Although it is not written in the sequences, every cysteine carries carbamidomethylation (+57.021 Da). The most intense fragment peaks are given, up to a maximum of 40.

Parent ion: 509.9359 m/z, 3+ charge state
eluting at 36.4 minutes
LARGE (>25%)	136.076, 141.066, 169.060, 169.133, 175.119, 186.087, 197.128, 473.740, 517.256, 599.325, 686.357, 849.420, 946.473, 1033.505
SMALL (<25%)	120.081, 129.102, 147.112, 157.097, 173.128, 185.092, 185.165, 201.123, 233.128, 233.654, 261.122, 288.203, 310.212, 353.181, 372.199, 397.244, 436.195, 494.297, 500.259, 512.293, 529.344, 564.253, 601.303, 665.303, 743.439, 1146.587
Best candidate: ANPVISPYSSSHLR
Confidence in the match: high
Runners-up: n/a
Modified residues: none
Elemental formula: C67H106N20O21
Mass error: +1.1 ppm
Explained intensity: 79%
Bond coverage: 10 of 13
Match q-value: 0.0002
From protein: Uncharacterized protein YEL043W (YEL043W, P32618)
Residues: 716-729
Measured neutral mass: 1526.786 Da
Fragment ions:
136.076,imm Y
157.097,SP-CO internal
169.060,b2-NH3+
169.133,PV-CO internal
173.128,IS-CO internal
175.119,y1+
185.092,SP internal
186.087,b2+
197.128,PV internal
201.123,IS internal
233.128,PY-CO internal
261.122,PY internal
288.203,y2+
310.212,PVI internal
397.244,PVIS internal
473.740,y8++
494.297,PVISP internal
512.293,y4+
517.256,y9++
599.325,y5+
686.357,y6+
849.420,y7+
946.473,y8+
1033.505,y9+
1146.587,y10+

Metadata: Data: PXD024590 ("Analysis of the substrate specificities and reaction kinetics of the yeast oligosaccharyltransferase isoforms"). The material is from Saccharomyces cerevisiae. Sample conditions: strain: BY4742 derivative; material: purified oligosaccharyltransferase complex; genotype: OST3 complex only (ost6 deletion, OST3 overexpression, OST4-1D4 tag); extract: tryptic peptides, EndoH deglycosylated. The protease here was trypsin. Instrument: Q Exactive; fragmentation: HCD.